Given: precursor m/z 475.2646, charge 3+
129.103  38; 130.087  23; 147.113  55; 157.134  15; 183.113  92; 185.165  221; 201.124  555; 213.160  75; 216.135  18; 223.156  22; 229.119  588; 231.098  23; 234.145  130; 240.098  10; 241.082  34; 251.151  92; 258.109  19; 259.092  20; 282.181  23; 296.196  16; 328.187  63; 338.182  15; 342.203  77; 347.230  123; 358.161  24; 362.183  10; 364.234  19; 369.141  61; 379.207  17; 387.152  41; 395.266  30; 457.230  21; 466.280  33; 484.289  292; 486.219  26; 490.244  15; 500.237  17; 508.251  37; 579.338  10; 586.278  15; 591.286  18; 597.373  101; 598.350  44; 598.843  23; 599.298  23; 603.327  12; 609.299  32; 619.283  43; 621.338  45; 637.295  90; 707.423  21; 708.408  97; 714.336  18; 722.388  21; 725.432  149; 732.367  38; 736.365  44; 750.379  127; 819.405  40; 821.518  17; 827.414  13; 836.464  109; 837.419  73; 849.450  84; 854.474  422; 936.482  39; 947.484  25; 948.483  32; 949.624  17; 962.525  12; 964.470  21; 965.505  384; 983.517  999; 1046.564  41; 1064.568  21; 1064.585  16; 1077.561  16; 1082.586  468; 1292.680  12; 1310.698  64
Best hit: IDLVEEQIHLSK
Probability correct: 99%
Mods: none
Calculated mass: 1422.7718 Da
Matched intensity: 82%
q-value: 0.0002
Species: Trichoplusia ni
Peak annotations: y1 +K (147.113), y2 +S (234.145), y3 +L (347.230), y4 +H (484.289), y5 +I (597.373), y6 +Q (725.432), y7 +E (854.474), y8 +E (983.517), y9 +V (1082.586), y11 +DL (1310.698), b2 +ID (229.119), b3 +L (342.203), b7 (827.414), b9 +IH (1077.561), y1-H2O (129.103), y1-NH3 (130.087), y2-H2O (216.135), y4-H2O (466.280), y6-H2O (707.423), y6-NH3 (708.408), y7-H2O (836.464), y8-H2O (965.505), y9-H2O (1064.568), y11-H2O (1292.680), a2 (201.124), int LV-CO (185.165), int LV (213.160), int IH-CO (223.156), int EE-CO (231.098), int EQ-H2O (240.098), int EE-H2O (241.082), int IH (251.151), int EQ (258.109), int EE (259.092), int DLV (328.187), int HLS (338.182), int VEE (358.161), int IHL (364.234), int EEQ-H2O (369.141), int QIH (379.207), int EEQ (387.152), int DLVE (457.230), int VEEQ (486.219), int EEQI (500.237), int EQIH (508.251)

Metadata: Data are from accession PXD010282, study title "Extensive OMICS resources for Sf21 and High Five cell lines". The study's record names Spodoptera frugiperda and Trichoplusia ni. Sample conditions: strain: High Five; material: cells; extract: tryptic peptides, high pH reversed-phase prefractionated; method: MaxQuant Andromeda peak list, HCD FTMS. Protease used: trypsin. Where isotope peaks gave a fragment's charge, it was converted to its singly charged m/z.